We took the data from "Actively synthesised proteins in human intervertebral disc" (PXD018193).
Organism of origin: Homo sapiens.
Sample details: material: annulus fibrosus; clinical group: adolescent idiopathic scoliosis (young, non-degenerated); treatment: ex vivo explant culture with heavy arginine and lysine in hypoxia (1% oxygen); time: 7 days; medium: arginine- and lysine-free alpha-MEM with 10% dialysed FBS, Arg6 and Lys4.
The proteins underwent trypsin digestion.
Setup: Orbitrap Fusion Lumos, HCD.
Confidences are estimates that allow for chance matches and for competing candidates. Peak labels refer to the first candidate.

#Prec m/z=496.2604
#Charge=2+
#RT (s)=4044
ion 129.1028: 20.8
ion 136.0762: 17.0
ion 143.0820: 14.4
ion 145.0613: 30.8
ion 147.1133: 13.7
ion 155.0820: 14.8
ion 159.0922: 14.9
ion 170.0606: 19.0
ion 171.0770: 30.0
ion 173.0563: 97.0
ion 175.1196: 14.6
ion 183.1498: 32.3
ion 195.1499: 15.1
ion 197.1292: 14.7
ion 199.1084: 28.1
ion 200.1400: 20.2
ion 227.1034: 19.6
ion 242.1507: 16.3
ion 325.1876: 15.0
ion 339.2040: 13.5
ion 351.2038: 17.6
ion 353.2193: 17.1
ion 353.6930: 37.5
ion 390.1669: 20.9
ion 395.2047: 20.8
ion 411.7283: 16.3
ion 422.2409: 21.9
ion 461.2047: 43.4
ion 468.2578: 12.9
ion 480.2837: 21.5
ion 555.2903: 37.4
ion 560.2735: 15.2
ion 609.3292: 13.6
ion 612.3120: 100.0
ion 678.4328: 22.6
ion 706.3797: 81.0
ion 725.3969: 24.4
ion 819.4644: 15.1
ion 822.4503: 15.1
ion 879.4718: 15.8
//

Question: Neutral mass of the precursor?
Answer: 990.506 Da, from (m/z − 1.00728) × 2.

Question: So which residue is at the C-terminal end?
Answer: K, that is, lysine.

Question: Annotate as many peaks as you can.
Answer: b1+ 173.0563, y6+ 706.3797, PEYA internal 461.2047, y6++ 353.6930, a1+ 145.0613, y4+ 480.2837, PEY internal 390.1669, y1-H2O+ 129.1028, immonium Y 136.0762, PEYAV internal 560.2735, y7+ 819.4644, y1+ 147.1133, y5+ 609.3292

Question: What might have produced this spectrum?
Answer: (+43.01)-ELPEYAVK, strong

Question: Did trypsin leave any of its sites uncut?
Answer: Zero.

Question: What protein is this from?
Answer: Vitamin D-binding protein (GC, Q3MHN5, Bos taurus), residues 276 to 283.

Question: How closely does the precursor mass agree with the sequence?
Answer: By calculation the m/z is 496.2584, which means an error of +4.1 ppm.